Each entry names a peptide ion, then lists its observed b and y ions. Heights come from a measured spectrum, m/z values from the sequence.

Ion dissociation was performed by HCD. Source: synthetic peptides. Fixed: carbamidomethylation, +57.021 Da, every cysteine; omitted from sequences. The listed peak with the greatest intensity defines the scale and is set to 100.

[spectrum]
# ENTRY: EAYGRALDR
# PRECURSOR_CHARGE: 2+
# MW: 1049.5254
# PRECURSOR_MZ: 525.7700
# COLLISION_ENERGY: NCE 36
m/z;Intensität;Zuordnung
175.119;100;y1
201.087;15;b2
290.146;4;y2
315.688;2;y5++
344.198;4;y6++
403.230;10;y3
425.730;8;y7++
461.249;42;y8++
474.267;31;y4
577.273;8;b5
761.394;6;b7
876.421;69;b8

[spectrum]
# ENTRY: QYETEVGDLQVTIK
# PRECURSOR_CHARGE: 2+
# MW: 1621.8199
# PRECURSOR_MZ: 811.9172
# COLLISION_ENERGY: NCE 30
m/z;Intensität;Zuordnung
147.113;17;y1
260.197;10;y2
292.129;20;b2
361.245;21;y3
421.172;17;b3
460.313;13;y4
588.372;8;y5
651.262;2;b5
701.456;21;y6
816.483;9;y7
873.504;100;y8
972.572;50;y9
1101.615;28;y10
1202.663;35;y11
1331.705;26;y12

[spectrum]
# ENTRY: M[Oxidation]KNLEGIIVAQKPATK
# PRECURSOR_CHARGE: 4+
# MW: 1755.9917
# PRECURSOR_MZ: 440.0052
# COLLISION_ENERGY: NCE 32
m/z;Intensität;Zuordnung
147.113;17;y1
208.629;2;y4++
248.160;14;y2
252.136;3;b4++
272.676;1;y5++
276.138;18;b2
316.657;3;b5++
319.198;7;y3
336.706;6;y6++
345.168;3;b6++
372.224;61;y7++
390.181;28;b3
401.710;1;b7++
416.250;90;y4
421.758;71;y8++
458.252;3;b8++
478.300;46;y9++
503.265;27;b4
534.842;2;y10++
544.345;35;y5
563.353;21;y11++
627.874;2;y12++
632.307;3;b5
672.404;22;y6
689.329;23;b6
743.441;100;y7
802.413;10;b7
842.509;43;y8
915.497;1;b8
955.594;9;y9

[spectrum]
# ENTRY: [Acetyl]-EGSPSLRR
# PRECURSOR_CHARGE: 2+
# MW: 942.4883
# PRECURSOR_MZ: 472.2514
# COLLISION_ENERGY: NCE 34
m/z;Intensität;Zuordnung
175.119;74;y1
229.082;49;b2
314.698;52;y5++
316.114;9;b3
331.220;3;y2
358.214;12;y6++
386.725;100;y7++
531.336;10;y4
628.389;24;y5
769.384;13;b7
772.442;12;y7

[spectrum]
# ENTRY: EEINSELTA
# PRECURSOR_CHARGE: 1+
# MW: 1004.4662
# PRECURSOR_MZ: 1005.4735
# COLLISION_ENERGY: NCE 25
m/z;Intensität;Zuordnung
191.103;4;y2
259.092;21;b2
304.187;5;y3
372.177;24;b3
433.229;3;y4
486.219;26;b4
520.261;6;y5
573.251;39;b5
634.304;11;y6
702.294;100;b6
747.388;9;y7
815.378;57;b7
916.426;42;b8